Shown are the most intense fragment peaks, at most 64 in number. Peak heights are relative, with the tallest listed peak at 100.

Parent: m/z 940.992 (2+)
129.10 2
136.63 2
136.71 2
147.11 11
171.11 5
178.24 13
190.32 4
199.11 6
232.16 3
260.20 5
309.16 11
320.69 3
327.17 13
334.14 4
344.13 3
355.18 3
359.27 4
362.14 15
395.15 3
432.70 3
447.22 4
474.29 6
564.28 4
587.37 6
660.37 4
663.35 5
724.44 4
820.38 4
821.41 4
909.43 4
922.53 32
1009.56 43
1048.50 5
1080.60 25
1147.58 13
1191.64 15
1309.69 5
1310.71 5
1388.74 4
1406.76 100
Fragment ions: 147.11 is y1 +K, 260.20 is y2 +L, 359.27 is y3 +V, 474.29 is y4 +D, 587.37 is y5 +I, 724.44 is y6 +H, 922.53 is y8 +PT, 1009.56 is y9 +S, 1080.60 is y10 +A, 1309.69 is y12 +TQ, 1406.76 is y13 +P, 362.14 is b3 +[Gln->pyro-Glu]-QYS, 129.10 is y1-H2O, 1191.64 is y11-NH3, 1388.74 is y13-H2O, 344.13 is b3-H2O, 334.14 is a3, 171.11 is int(PT-CO), 199.11 is int(PT), 309.16 is int(PTQ-H2O), 327.17 is int(PTQ), 564.28 is int(PTHID), 663.35 is int(PTHIDV)
Best candidate: [Gln->pyro-Glu]-QYSLPTQASPTHIDVLK (firm, 99%)
Modified residues: cyclisation to pyroglutamate on the N-terminus
Chemical formula: C85H133N21O27
Matched intensity: 81%
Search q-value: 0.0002
From protein: Nucleolar protein 6 (LOC113493779, A0A7E5VH03)
Residues whose order the peaks leave open: Q1-S3, T6-Q7, P10-T11

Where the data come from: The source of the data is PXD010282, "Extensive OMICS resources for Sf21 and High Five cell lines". Species listed for the study: Spodoptera frugiperda and Trichoplusia ni. Recorded for this sample: strain: High Five; material: cells; extract: tryptic peptides, high pH reversed-phase prefractionated; method: MaxQuant Andromeda peak list, HCD FTMS. The digestion used trypsin. Fragment peaks have been charge-reduced to 1+ wherever their charge could be determined.